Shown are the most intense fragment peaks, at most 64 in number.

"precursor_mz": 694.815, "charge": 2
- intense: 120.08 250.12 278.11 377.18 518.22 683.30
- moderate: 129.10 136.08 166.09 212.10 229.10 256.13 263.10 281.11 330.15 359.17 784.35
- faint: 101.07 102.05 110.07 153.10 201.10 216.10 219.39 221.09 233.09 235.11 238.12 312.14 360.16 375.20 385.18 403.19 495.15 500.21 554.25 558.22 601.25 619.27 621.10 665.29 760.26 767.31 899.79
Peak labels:
120.08 → F immonium
136.08 → Y immonium
166.09 → y1
201.10 → internal PM-CO
229.10 → internal PM
233.09 → internal MT
238.12 → internal TPG-H2O
250.12 → a2
256.13 → internal TPG
263.10 → y2-H2O
278.11 → b2
281.11 → y2
312.14 → internal PMT-H2O
330.15 → internal PMT
359.17 → b3-H2O
360.16 → b3-NH3
377.18 → b3
403.19 → internal PGTF
518.22 → internal PGTFD
665.29 → y6-H2O
683.30 → y6
784.35 → y7
Peptide matches:
#1 NYVPMTPGTFDF, 99%
PTMs: none; Chemical formula: C65H89N13O19S; Monoisotopic mass: 1387.6118 Da; Cleavages seen: 6 of 11; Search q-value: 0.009; Taxon: Homo sapiens; Measured neutral mass: 1387.615 Da

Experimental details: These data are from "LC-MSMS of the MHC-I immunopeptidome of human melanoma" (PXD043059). The sample is from Homo sapiens. Conditions of this sample: extract: MHC class I immunoprecipitated peptides. The peptides were measured without protease digestion. MS instrument: orbitrap.